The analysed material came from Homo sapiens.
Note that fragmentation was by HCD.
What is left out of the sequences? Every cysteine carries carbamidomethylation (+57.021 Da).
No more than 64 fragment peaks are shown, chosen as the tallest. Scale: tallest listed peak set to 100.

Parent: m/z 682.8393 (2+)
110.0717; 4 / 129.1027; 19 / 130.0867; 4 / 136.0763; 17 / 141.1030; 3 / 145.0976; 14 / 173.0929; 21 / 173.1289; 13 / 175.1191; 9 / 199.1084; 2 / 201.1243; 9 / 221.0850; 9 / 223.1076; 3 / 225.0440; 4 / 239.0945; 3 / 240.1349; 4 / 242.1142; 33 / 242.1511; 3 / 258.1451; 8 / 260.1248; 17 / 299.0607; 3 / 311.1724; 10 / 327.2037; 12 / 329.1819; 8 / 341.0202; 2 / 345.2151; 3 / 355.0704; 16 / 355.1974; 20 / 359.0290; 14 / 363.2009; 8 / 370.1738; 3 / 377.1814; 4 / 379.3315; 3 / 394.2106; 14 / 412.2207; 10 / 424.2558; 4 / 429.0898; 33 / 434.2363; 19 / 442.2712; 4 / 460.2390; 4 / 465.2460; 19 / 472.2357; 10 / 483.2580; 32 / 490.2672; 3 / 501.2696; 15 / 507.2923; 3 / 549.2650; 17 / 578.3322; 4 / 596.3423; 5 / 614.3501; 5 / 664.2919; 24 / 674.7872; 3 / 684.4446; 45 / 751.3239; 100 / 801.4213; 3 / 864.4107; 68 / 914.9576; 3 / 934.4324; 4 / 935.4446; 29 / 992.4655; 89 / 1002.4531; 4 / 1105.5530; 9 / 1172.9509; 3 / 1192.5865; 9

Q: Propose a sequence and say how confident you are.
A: TASLGAISDN(deam)ASTR
Match confidence: 99%
Alternatives: nothing close

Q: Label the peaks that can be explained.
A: {"y7": 751.3239, "y10": 992.4655, "y8": 864.4107, "b3-H2O": 242.1142, "b6-H2O": 483.2580, "y9": 935.4446, "y6": 664.2919, "b2": 173.0929, "b4-H2O": 355.1974, "y4": 434.2363, "y5": 549.2650, "b3": 260.1248, "b6": 501.2696, "a2": 145.0976, "internal SL-CO": 173.1289, "b5-H2O": 412.2207, "internal SL": 201.1243, "y12": 1192.5865, "y11": 1105.5530, "y1": 175.1191, "internal ASLG": 329.1819, "y3": 363.2009, "internal SLG": 258.1451, "b7-H2O": 596.3423, "b7": 614.3501, "internal SLG-H2O": 240.1349, "internal LGA": 242.1511}

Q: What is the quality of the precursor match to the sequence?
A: With a calculated m/z of 682.8362, the error comes to +4.5 ppm.